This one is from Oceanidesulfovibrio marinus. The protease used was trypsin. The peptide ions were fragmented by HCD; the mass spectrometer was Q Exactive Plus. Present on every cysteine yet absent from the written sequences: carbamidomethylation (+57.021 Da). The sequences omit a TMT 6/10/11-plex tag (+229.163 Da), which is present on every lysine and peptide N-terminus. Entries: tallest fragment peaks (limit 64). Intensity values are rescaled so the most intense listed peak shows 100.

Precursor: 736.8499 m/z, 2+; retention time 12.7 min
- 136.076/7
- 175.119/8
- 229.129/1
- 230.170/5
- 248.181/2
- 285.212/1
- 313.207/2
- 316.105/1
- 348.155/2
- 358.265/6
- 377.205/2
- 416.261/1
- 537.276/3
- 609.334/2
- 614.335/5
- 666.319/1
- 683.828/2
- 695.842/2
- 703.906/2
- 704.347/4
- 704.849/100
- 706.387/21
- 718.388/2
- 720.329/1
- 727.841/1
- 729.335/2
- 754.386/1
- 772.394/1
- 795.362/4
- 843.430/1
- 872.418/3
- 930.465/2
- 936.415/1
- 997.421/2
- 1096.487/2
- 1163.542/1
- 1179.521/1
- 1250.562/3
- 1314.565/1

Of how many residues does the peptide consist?
A total of 10 residues.

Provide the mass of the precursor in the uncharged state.
Using (m/z − 1.00728) × 2, the mass is 1471.685 Da.

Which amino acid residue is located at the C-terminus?
Arginine, written R.

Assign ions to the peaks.
y1 +R at 175.119; y4 +YQA at 537.276; y5 +E at 666.319; y6 +E at 795.362; y8 +SD at 997.421; y9 +V at 1096.487; b1 +M[+15.9949] at 377.205; b6 at 936.415; y2-NH3 at 229.129; b4-CH4SO at 614.335; b6-CH4SO at 872.418; b8-CH4SO at 1163.542; parent-CH4SO²⁺ at 704.849; parent-H2O²⁺ at 727.841; imm(Y) at 136.076; intact tag at 230.170

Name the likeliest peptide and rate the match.
M[+15.9949]VSDEEYQAR (confidence 0.99)

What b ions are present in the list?
b1 and b6.

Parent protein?
AMP-binding protein (E8L03_16670, A0ABX6NLF6), residues 176 to 185; the same sequence is also encoded elsewhere (other genes: 1).